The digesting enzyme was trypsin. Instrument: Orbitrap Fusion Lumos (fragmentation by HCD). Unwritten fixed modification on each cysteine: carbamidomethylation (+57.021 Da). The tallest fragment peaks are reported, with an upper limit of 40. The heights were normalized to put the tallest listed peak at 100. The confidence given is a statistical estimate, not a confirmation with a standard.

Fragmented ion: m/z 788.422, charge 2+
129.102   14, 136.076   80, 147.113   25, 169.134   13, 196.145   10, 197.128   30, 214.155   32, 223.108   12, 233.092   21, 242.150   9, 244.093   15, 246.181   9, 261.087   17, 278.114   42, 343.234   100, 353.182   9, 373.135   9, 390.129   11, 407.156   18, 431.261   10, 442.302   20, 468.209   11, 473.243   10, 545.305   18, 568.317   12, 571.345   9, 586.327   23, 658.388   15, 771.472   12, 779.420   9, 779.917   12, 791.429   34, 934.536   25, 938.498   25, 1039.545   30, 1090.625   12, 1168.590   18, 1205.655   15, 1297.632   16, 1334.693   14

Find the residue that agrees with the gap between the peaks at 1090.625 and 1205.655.
The peaks are 115.030 apart, matching asparagine (N) with deamidation with residue mass 115.027.

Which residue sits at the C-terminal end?
Lysine (K).

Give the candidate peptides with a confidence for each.
1) QIEN[Deamidated]GVYLINGQVK (99%)

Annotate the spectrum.
129.102: y1-H2O, 136.076: imm. Y, 147.113: y1, 214.155: a2, 242.150: b2, 246.181: y2, 353.182: b3-H2O, 431.261: y4, 468.209: b4-H2O, 545.305: y5, 658.388: y6, 771.472: y7, 779.420: precursor-H2O²⁺, 779.917: precursor-NH3²⁺, 934.536: y8, 1090.625: y10, 1205.655: y11, 1334.693: y12

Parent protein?
Protein odr-4 homolog (Odr4, Q4PJX1), residues 214 to 227.